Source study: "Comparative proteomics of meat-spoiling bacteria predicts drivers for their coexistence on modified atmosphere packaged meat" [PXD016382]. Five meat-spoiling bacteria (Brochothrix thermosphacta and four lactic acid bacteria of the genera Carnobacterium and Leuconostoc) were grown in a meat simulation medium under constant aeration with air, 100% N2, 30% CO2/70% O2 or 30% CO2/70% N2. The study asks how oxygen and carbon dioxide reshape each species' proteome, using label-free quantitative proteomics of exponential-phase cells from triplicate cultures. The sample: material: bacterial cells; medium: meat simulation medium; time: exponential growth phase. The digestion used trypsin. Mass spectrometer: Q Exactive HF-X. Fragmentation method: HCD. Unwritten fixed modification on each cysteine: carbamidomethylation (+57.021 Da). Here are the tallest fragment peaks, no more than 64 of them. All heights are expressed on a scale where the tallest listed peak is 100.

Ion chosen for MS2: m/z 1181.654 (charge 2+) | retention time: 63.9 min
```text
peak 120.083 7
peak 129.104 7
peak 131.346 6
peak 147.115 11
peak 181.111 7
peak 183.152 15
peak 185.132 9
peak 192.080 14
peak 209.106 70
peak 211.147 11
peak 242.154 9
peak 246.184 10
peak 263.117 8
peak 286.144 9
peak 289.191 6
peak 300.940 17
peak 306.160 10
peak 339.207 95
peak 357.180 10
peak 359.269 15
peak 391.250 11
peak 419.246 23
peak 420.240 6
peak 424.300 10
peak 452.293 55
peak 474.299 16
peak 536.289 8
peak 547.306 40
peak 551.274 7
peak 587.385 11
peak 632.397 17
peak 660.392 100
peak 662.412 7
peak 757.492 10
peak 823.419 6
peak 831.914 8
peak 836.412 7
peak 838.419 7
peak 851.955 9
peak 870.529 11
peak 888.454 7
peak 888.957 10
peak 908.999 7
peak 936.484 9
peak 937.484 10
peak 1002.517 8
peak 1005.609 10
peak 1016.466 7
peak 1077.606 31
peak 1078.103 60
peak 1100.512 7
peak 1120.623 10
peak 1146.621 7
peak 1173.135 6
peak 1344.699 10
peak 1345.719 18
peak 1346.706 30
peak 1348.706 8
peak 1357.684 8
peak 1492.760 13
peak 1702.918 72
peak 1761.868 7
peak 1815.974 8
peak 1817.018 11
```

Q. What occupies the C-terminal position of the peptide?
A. Lysine, i.e. K.

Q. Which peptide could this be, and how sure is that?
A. AHPIQLPIGAEDDFTGIIDLVK
Estimated probability: 0.99

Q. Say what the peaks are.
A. 120.083: immonium F, 129.104: y1-H2O, 147.115: y1, 181.111: a2, 183.152: internal-PI-CO, 209.106: b2, 211.147: internal-PI, 242.154: internal-IQ, 246.184: y2, 306.160: b3, 339.207: internal-PIQ, 359.269: y3, 391.250: a4, 419.246: b4, 452.293: internal-PIQL, 474.299: y4, 547.306: b5, 587.385: y5, 632.397: a6, 660.392: b6, 757.492: y7, 823.419: b16-NH3++, 831.914: b16++, 851.955: y16++, 870.529: b8, 888.454: b17++, 888.957: b17++ iso1, 936.484: b18-NH3++, 1002.517: b19++, 1005.609: y9, 1077.606: y20++, 1078.103: y20++ iso1, 1120.623: y10, 1173.135: precursor-NH3++, 1346.706: y12-H2O, 1357.684: b13, 1492.760: y14, 1702.918: y16, 1815.974: y17

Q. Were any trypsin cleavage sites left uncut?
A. No, none.